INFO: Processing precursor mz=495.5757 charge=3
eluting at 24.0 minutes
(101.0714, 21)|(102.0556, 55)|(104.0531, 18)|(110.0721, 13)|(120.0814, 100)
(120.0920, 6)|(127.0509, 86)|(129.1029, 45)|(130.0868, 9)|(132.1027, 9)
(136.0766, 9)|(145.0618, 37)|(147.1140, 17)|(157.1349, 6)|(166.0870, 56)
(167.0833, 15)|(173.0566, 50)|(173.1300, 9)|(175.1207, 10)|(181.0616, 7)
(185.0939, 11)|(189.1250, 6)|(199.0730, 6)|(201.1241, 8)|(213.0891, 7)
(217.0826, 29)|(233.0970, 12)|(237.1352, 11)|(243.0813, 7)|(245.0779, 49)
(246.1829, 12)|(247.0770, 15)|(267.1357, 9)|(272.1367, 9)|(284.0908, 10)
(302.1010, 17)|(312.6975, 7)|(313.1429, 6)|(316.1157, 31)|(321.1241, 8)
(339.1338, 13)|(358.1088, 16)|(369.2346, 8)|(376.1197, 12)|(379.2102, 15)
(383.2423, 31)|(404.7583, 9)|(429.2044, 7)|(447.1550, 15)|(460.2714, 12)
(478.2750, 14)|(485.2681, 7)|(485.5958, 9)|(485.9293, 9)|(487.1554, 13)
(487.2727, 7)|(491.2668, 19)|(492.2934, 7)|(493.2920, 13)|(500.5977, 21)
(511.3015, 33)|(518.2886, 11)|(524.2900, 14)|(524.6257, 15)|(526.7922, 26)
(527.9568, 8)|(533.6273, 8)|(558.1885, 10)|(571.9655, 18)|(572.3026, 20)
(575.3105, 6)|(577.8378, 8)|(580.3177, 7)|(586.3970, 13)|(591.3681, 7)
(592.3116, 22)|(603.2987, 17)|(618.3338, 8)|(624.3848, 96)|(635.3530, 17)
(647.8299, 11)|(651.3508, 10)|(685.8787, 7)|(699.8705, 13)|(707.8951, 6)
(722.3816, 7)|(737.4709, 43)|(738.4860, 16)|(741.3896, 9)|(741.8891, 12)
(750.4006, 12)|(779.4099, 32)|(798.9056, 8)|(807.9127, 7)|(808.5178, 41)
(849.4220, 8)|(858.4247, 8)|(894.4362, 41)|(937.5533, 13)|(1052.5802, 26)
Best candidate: GDEMDEAIIQHVK 99%
Modifications: none
Formula: C62H101N17O23S
Calculated mass: 1483.6977 Da
Precursor mass error: +5.1 ppm
Share of listed intensity explained: 42%
Backbone bonds with an ion: 11 of 12
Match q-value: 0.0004
Measured neutral mass: 1483.705 Da
Peptide ends: one end was not made by the enzyme
Explained peaks:
101.07  immonium Q
102.06  immonium E
104.05  immonium M
110.07  immonium H
129.10  y(1)-H2O
130.09  y(1)-NH3
145.06  a(2)
147.11  y(1)
173.06  b(2)
246.18  y(2)
284.09  b(3)-H2O
302.10  b(3)
312.70  y(5)^2
316.12  internal DEA
358.11  internal DEM-H2O
369.23  y(6)^2
376.12  internal DEM
379.21  internal IQH
383.24  y(3)
404.76  y(7)^2
447.16  internal MDEA
460.27  y(8)-H2O^2
492.29  internal IIQH
493.29  y(4)-H2O
511.30  y(4)
526.79  y(9)^2
592.31  y(10)^2
624.38  y(5)
647.83  y(11)-H2O^2
737.47  y(6)
937.55  y(8)
1052.58  y(9)

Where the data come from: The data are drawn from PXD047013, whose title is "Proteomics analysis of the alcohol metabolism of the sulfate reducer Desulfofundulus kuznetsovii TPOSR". The biological material was derived from Desulfofundulus sp. TPOSR. Experimental condition: strain: TPOSR (DSM 110707); genome: GCF_011393055.1; material: cells; time: mid-exponential phase. The digestion used trypsin. MS instrument: Orbitrap Exploris 480 | fragmentation: HCD.